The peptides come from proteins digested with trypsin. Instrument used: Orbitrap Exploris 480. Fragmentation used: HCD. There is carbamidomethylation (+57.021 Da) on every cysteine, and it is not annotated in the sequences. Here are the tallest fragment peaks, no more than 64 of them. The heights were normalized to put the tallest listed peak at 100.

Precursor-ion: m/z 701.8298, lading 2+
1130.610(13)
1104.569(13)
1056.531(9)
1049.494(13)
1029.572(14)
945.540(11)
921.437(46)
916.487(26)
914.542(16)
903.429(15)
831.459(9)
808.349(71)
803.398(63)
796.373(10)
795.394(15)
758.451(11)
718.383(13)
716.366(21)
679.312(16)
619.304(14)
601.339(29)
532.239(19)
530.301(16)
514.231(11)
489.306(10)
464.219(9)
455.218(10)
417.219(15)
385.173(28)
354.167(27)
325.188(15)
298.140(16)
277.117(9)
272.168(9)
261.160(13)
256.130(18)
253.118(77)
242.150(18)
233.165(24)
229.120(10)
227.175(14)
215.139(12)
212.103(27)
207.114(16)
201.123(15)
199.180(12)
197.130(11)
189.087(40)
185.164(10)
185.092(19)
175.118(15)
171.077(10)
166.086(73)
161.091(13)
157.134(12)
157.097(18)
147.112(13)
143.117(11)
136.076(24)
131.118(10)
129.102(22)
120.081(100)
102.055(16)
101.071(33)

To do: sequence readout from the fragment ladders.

The uncharged mass of the precursor at m/z 701.8298 (2+) is 1401.645 Da.

The y series is read from the C-terminus and starts from water plus a proton (19.018):
y1 166.086: +147.068 = F
y2 253.118: +87.032 = S
y3 354.167: +101.049 = T
What remains between the final y ion and the whole peptide (MH+)? 1048.49 = an unassigned stretch

b ladder, starting at 1.007 for a proton, read from the N-terminus:
b2 185.092: +184.085 = a gap that could be P + S
b3 256.130: +71.038 = A
b4 385.173: +129.043 = E
b5 532.239: +147.066 = F
b6 679.312: +147.073 = F
b7 808.349: +129.037 = E
b8 921.437: +113.088 = L/I
b9 1049.494: +128.057 = Q
Gap from the last b ion to MH+ - H2O: 335.15 = an unassigned stretch

Together the steps give (184.085 Da)AEFFELQTSF, with each open stretch written as its mass. Each L may be isoleucine.

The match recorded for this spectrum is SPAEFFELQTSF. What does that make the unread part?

SP weighs 184.085, for the gap of 184.085.
Total: 1401.645 Da calculated, 1401.645 Da from the precursor.

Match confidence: 99%
Explained peaks:
m/z 101.071: immonium Q
m/z 102.055: immonium E
m/z 120.081: immonium F
m/z 157.097: a2
m/z 161.091: internal TS-CO
m/z 166.086: y1
m/z 171.077: internal TS-H2O
m/z 185.092: b2
m/z 189.087: internal TS
m/z 242.150: internal LQ
m/z 253.118: y2
m/z 256.130: b3
m/z 277.117: internal EF
m/z 298.140: internal PAE
m/z 354.167: y3
m/z 385.173: b4
m/z 464.219: y4-H2O
m/z 514.231: b5-H2O
m/z 532.239: b5
m/z 679.312: b6
m/z 808.349: b7
m/z 903.429: b8-H2O
m/z 921.437: b8
m/z 1049.494: b9